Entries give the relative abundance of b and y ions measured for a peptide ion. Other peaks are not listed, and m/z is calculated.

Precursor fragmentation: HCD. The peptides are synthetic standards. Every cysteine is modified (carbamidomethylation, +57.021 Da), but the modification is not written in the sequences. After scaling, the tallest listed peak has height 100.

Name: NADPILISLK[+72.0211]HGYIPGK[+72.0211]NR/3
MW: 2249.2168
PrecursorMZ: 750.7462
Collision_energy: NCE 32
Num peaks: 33
175.119 15 y1
186.087 100 b2
289.162 5 y2
301.114 30 b3
322.180 13 y5++
398.167 15 b4
489.278 9 y3
511.251 23 b5
557.294 3 y9++
569.329 1 b10++
643.352 91 y5
657.352 1 y10++
713.894 2 y11++
737.419 2 b7
756.436 7 y6
757.410 32 y12++
813.952 17 y13++
824.451 3 b8
870.494 25 y14++
881.480 1 b16++
919.500 9 y7
927.036 9 y15++
975.562 42 y16++
1033.076 6 y17++
1038.560 2 b18++
1068.594 9 y18++
1113.580 31 y9
1313.696 10 y10
1331.732 1 b12
1426.780 1 y11
1513.812 11 y12
1626.896 2 y13
1704.932 1 b15

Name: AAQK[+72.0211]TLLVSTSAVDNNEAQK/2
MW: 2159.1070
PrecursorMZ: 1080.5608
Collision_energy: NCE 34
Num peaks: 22
143.081 8 b2
147.113 11 y1
271.140 15 b3
275.171 12 y2
346.208 14 y3
471.256 23 b4
475.251 12 y4
572.304 16 b5
589.294 13 y5
622.348 8 b12++
685.388 24 b6
703.337 27 y6
798.472 18 b7
818.364 33 y7
917.432 25 y8
988.469 22 y9
1075.501 33 y10
1176.549 24 y11
1263.581 100 y12
1362.650 64 y13
1475.734 46 y14
1689.865 14 y16

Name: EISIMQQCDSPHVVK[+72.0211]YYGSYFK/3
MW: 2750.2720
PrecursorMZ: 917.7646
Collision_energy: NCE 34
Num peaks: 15
147.113 75 y1
243.134 68 b2
294.181 77 y2
330.166 58 b3
457.245 52 y3
544.277 36 y4
601.298 75 y5
764.361 59 y6
927.425 64 y7
1127.541 87 y8
1226.609 100 y9
1325.678 56 y10
1462.737 26 y11
1559.789 42 y12
1646.821 16 y13

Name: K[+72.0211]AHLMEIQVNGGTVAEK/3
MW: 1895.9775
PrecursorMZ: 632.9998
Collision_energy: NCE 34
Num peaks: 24
147.113 8 y1
272.160 1 b2
276.155 8 y2
327.176 3 b5++
347.193 23 y3
388.201 1 y8++
391.697 15 b6++
409.219 18 b3
437.735 1 y9++
446.261 10 y4
448.239 5 b7++
512.268 2 b8++
522.303 22 b4
547.309 4 y5
604.330 7 y6
653.344 21 b5
661.352 33 y7
775.394 55 y8
782.387 100 b6
874.463 31 y9
895.471 45 b7
1002.521 4 y10
1023.529 29 b8
1122.598 2 b9

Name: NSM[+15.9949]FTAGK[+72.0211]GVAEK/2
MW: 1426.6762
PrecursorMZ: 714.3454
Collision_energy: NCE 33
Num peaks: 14
147.113 44 y1
202.082 21 b2
276.155 19 y2
347.193 58 y3
349.118 60 b3
446.261 15 y4
503.282 48 y5
576.771 7 b11++
597.234 5 b5
703.398 19 y6
760.420 83 y7
831.457 82 y8
932.505 100 y9
1079.573 88 y10

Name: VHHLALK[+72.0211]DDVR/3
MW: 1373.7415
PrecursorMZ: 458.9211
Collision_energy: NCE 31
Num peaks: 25
175.119 38 y1
187.600 1 b3++
195.111 2 y3++
237.135 11 b2
274.187 100 y2
279.661 15 b5++
336.203 4 b6++
352.682 13 y5++
374.194 30 b3
389.214 16 y3
409.224 8 y6++
444.743 1 y7++
487.278 25 b4
493.775 4 b8++
504.241 88 y4
551.288 1 b9++
558.315 40 b5
569.814 8 y9++
638.344 5 y10++
671.399 21 b6
704.357 53 y5
817.441 18 y6
888.479 8 y7
1001.563 7 y8
1138.621 1 y9

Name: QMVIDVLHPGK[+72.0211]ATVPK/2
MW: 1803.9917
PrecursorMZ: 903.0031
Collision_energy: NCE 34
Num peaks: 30
147.113 18 y1
244.166 100 y2
260.106 37 b2
343.234 5 y3
359.175 35 b3
444.282 4 y4
472.259 4 b4
503.788 1 y9++
515.319 4 y5
587.286 9 b5
667.377 1 y12++
686.354 7 b6
715.435 2 y6
723.919 1 y13++
772.456 7 y7
773.454 3 y14++
781.424 9 b14++
799.438 5 b7
869.509 51 y8
936.497 15 b8
1006.568 16 y9
1090.571 8 b10
1119.652 10 y10
1218.720 6 y11
1290.688 2 b11
1333.747 14 y12
1361.725 2 b12
1446.832 10 y13
1462.772 4 b13
1561.841 4 b14

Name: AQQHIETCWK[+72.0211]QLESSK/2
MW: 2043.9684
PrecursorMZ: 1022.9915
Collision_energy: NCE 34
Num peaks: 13
147.113 50 y1
200.103 24 b2
234.145 34 y2
321.177 65 y3
328.162 27 b3
450.219 52 y4
465.220 100 b4
563.304 33 y5
578.305 66 b5
691.362 41 y6
707.347 41 b6
808.395 28 b7
891.478 34 y7

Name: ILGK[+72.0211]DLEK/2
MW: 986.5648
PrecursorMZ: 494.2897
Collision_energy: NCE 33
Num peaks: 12
147.113 8 y1
227.175 10 b2
276.155 5 y2
284.197 1 b3
381.206 1 y6++
389.239 11 y3
437.748 4 y7++
504.266 12 y4
599.340 3 b5
704.383 5 y5
761.404 100 y6
874.488 53 y7

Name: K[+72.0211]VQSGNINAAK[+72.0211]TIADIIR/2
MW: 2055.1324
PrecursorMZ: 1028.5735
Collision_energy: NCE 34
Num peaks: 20
175.119 100 y1
288.203 35 y2
300.192 40 b2
401.287 62 y3
428.250 29 b3
516.314 18 y4
587.351 22 y5
686.347 10 b6
700.435 18 y6
799.431 8 b7
801.483 41 y7
1001.599 45 y8
1072.636 64 y9
1143.673 44 y10
1257.716 89 y11
1370.800 28 y12
1484.843 15 y13
1541.865 33 y14
1628.897 55 y15
1756.955 18 y16

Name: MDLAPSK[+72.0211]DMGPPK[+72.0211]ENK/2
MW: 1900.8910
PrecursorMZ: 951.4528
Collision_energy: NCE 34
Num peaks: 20
147.113 18 y1
247.075 100 b2
261.156 21 y2
360.159 93 b3
390.198 10 y3
431.196 7 b4
590.314 6 y4
608.273 8 b11++
687.367 26 y5
687.832 3 y11++
736.359 33 y12++
784.420 100 y6
815.397 3 b7
841.441 69 y7
972.482 45 y8
1087.509 41 y9
1287.625 14 y10
1374.657 17 y11
1471.710 70 y12
1542.747 5 y13

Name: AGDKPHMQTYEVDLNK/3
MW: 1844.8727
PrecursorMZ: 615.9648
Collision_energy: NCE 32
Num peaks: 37
129.066 26 b2
131.081 1 y2++
147.113 100 y1
244.093 12 b3
261.156 43 y2
303.653 8 b6++
359.193 1 y6++
369.174 2 b7++
372.188 5 b4
374.240 30 y3
433.203 13 b8++
440.724 2 y7++
469.241 6 b5
483.727 11 b9++
489.267 46 y4
491.248 8 y8++
555.277 10 y9++
565.258 15 b10++
588.335 36 y5
606.299 55 b6
629.780 48 b11++
679.314 21 b12++
689.327 12 y11++
717.378 24 y6
736.827 30 b13++
737.340 57 b7
737.853 31 y12++
801.901 15 y13++
859.414 24 y14++
865.398 3 b8
880.441 45 y7
887.925 8 y15++
981.489 35 y8
1109.547 10 y9
1240.588 1 y10
1357.620 3 b12
1474.699 2 y12

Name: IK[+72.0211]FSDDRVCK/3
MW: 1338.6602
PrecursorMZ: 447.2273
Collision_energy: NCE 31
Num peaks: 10
147.113 97 y1
314.207 100 b2
406.212 1 y3
461.276 28 b3
517.269 4 b8++
548.308 2 b4
663.335 15 b5
677.340 2 y5
1026.467 5 y8
1033.531 3 b8